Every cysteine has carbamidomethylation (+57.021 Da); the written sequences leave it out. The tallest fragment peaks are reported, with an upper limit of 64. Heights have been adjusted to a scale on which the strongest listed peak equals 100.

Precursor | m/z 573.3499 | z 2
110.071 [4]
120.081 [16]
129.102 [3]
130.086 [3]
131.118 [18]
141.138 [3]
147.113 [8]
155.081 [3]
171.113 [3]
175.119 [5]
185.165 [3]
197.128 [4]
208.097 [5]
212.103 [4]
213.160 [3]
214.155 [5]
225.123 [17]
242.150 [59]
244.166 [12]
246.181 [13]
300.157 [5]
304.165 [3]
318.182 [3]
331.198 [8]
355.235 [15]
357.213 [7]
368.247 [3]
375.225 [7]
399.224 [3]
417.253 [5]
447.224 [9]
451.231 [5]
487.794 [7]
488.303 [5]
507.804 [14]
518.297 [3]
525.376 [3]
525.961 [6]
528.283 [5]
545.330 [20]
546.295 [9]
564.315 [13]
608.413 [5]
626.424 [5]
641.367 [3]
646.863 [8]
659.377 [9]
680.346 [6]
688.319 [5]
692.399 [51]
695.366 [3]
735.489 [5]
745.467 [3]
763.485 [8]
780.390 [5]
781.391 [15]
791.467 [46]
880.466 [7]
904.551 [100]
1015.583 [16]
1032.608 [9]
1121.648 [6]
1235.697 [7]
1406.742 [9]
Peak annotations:
y1 +K: 147.11
y2 +V: 246.18
y3 +E: 375.23
y5 +GL: 545.33
y6 +F: 692.40
y7 +V: 791.47
y8 +L: 904.55
y9 +Q: 1032.61
b2 +IQ: 242.15
b3 +L: 355.24
y1-H2O: 129.10
y1-NH3: 130.09
y3-H2O: 357.21
y9-NH3: 1015.58
y9-H2O^2+: 507.80
b2-NH3: 225.12
b6-NH3: 641.37
a2: 214.16
GL internal: 171.11
LV-CO internal: 185.17
LV internal: 213.16
GLE internal: 300.16
VFG internal: 304.17
FGL internal: 318.18
GLEV internal: 399.22
LVFG internal: 417.25
FGLE internal: 447.22
immonium F: 120.08
Best hit: IQLVFGLEVK (prob. 99%)
Modifications: none; Precursor error: -0.3 ppm; Matched intensity: 66%; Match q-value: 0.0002; Source protein: Melanoma-associated antigen B4 (Mageb4, A2A9R3); Position in protein: 160-169; Organism: Mus musculus; Observed mass: 1144.685 Da; Residues the ladder does not order: G6-L7

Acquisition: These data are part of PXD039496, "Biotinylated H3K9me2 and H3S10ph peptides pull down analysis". organism=Mus musculus. Sample conditions: strain: EGFP-SSC cell line; material: spermatogonial stem cell lysate; treatment: H3S10ph peptide bait; time: 48 h differentiation co-culture; extract: biotin-streptavidin peptide pull-down, on-bead digest. Cleaved with trypsin. Data acquired on Orbitrap Fusion Lumos. Processing: isotope clusters collapsed and converted to charge 1; other peaks left as measured.